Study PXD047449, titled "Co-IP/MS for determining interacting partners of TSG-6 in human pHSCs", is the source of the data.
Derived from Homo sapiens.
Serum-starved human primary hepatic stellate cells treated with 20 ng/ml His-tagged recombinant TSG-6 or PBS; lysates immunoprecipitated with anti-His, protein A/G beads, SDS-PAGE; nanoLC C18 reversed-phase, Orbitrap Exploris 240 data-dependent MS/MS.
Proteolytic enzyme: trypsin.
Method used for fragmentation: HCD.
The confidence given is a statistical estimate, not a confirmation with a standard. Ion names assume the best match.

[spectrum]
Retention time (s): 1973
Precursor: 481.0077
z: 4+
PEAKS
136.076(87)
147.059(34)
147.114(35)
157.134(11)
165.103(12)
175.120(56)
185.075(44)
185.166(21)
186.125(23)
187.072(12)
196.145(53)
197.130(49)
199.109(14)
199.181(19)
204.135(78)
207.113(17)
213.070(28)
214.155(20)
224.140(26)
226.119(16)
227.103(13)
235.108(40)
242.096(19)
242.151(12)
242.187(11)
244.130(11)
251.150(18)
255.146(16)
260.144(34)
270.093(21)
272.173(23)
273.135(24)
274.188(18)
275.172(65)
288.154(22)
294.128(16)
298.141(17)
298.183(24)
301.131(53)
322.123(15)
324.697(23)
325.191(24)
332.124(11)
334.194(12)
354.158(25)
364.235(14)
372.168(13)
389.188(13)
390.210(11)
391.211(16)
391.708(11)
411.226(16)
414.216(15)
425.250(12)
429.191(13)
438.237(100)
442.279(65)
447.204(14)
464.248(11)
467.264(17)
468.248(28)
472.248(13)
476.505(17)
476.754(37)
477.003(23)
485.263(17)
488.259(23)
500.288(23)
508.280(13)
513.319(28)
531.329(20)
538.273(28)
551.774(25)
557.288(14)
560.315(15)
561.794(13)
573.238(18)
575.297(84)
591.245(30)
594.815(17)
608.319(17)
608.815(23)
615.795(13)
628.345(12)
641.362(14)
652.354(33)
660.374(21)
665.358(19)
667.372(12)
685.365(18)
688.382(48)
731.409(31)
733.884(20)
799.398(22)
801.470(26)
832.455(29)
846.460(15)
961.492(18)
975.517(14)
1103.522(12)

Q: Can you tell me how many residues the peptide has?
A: It contains 16 residues.

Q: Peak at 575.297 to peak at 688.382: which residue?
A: gap=113.085; residue=leucine or isoleucine (L/I); residue mass=113.084

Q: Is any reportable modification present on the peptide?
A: Yes, it has propionamide on C9.

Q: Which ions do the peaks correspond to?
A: 147.114 -> y_1, 204.135 -> y_2, 275.172 -> y_3, 438.237 -> y_4, 575.297 -> y_5, 288.154 -> y_5++, 688.382 -> y_6, 801.470 -> y_7, 975.517 -> y_8, 488.259 -> y_8++, 561.794 -> y_9++, 242.151 -> b_2, 186.125 -> y_2-H2O, 224.140 -> b_2-H2O, 467.264 -> b_4-H2O, 468.248 -> b_4-NH3, 298.183 -> b_5-H2O++, 667.372 -> b_6-NH3, 334.194 -> b_6-NH3++, 391.211 -> b_7-H2O++, 391.708 -> b_7-NH3++, 1103.522 -> b_9-NH3, 551.774 -> b_9-H2O++, 608.319 -> b_10-H2O++, 608.815 -> b_10-NH3++, 665.358 -> b_11-NH3++, 733.884 -> b_12-NH3++, 214.155 -> a_2, 476.505 -> prec-H2O++++, 476.754 -> prec-NH3++++, 364.235 -> internal-IIH, 372.168 -> internal-HYA, 414.216 -> internal-IHY, 429.191 -> internal-HYAG, 136.076 -> immonium Y, 477.003 -> prec-NH3++++ isotope

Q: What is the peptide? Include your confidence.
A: QLKDKADFC(pam)IIHYAGK
Probability correct: 99%
Competing matches: -

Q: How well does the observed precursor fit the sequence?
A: Expected m/z 481.0055; deviation +4.6 ppm.

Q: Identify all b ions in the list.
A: b2.

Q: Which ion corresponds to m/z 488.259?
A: It is y_8++ at m/z 488.259: the last 8 residues (CIIHYAGK), charge 2+.

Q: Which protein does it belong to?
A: Myosin-10 (MYH10, P35580), residues 568 to 583; number of other genes with the same peptide: 1.